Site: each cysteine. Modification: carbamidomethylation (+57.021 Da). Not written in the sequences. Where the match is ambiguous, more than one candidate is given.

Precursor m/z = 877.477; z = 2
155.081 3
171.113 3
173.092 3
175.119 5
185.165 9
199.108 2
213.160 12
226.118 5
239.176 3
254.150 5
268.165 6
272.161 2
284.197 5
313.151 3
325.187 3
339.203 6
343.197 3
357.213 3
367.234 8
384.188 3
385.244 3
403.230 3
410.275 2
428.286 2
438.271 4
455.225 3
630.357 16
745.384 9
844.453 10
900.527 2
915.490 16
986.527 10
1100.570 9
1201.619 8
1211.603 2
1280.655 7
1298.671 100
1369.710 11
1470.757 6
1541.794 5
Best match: VLATAPTNAAVDNIVER, probability 0.99
Modified residues: none
Elemental formula: C75H128N22O26
Theoretical neutral mass: 1752.9370 Da
Bonds covered: 13 of 16
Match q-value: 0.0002
Source protein: Helicase ATP-binding domain-containing protein (LOC112282469, A0A2K1KLE9)
Location: 583-599
Residues the ladder does not order: V1-L2, N13-I14, V15-E16
Peak annotations: 175.119 (y1), 403.230 (y3), 630.357 (y5), 745.384 (y6), 844.453 (y7), 915.490 (y8), 986.527 (y9), 1100.570 (y10), 1201.619 (y11), 1298.671 (y12), 1369.710 (y13), 1470.757 (y14), 1541.794 (y15), 213.160 (b2), 284.197 (b3), 385.244 (b4), 1280.655 (y12-H2O), 367.234 (b4-H2O), 438.271 (b5-H2O), 185.165 (a2), 155.081 (int AT-H2O), 171.113 (int AV), 173.092 (int AT), 199.108 (int PT), 313.151 (int PTN), 357.213 (int LATA), 384.188 (int APTN), 455.225 (int PTNAA)

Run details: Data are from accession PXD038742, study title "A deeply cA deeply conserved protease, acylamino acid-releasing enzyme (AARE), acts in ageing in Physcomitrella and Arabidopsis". The study examines the role of acylamino acid-releasing enzymes (AARE), proteases acting on oxidized proteins, in plant ageing in the moss Physcomitrella and in Arabidopsis. Proteomics here covers immunoprecipitations of Citrine-tagged PpAARE isoforms from Physcomitrella protonema to identify the tagged protein and its interaction partners, including other AARE isoforms. Experimental condition: organism: Physcomitrella patens. The protein sample was treated with trypsin for digestion. Recorded on Q Exactive.